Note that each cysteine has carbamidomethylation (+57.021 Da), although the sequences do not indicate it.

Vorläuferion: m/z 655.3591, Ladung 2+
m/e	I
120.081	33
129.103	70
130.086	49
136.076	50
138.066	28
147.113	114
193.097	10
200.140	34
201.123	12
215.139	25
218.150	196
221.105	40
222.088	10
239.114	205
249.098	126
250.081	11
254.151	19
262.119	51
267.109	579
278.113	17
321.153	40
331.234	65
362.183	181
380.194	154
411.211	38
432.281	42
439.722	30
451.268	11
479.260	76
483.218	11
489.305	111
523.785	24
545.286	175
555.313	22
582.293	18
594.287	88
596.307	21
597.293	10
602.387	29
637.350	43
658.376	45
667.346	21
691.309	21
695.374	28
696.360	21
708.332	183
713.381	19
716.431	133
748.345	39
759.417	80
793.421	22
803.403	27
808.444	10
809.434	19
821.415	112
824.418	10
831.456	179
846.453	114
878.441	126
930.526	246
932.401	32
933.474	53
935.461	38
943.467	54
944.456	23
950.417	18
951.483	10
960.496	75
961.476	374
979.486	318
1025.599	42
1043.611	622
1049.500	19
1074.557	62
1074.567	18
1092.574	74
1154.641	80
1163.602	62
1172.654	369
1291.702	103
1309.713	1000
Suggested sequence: HELVN(deam)NLGTIAK, 0.99
Modified residues: deamidation on N5
Molecular formula: C57H96N16O19
Monoisotopic mass: 1308.7038 Da
Error: -0.1 ppm
Matched intensity: 81%
Bond coverage: 11 of 11
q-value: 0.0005
Neutral mass: 1308.704 Da
Residues whose order the peaks leave open: none
Peak identities: 1309.713 parent | 1043.611 y10 | 267.109 b2 | 961.476 b9-H2O | 1172.654 y11 | 979.486 b9 | 930.526 y9 | 239.114 a2 | 218.150 y2 | 708.332 b6 | 362.183 b3-H2O | 831.456 y8 | 380.194 b3 | 716.431 y7 | 249.098 b2-H2O | 878.441 b8 | 147.113 y1 | 821.415 b7 | 489.305 y5 | 594.287 b5 | 1154.641 y11-H2O | 479.260 b4 | 1092.574 b10 | 129.103 y1-H2O | 331.234 y3 | 1163.602 b11 | 1074.557 b10-H2O | 130.086 y1-NH3 | 1025.599 y10-H2O | 432.281 y4 | 411.211 b7++ | 200.140 y2-H2O | 439.722 b8++ | 602.387 y6 | 803.403 b7-H2O | 215.139 internal TI | 793.421 a7 | 691.309 b6-NH3 | 201.123 y2-NH3 | 451.268 a4

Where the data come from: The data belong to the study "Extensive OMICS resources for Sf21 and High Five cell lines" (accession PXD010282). Species listed for the study: Spodoptera frugiperda and Trichoplusia ni. Recorded for this sample: strain: High Five; material: cells; extract: tryptic peptides, high pH reversed-phase prefractionated; method: MaxQuant Andromeda peak list, HCD FTMS. Protein cleavage by trypsin. Fragment m/z values are singly charged equivalents where a charge could be assigned, and as recorded otherwise.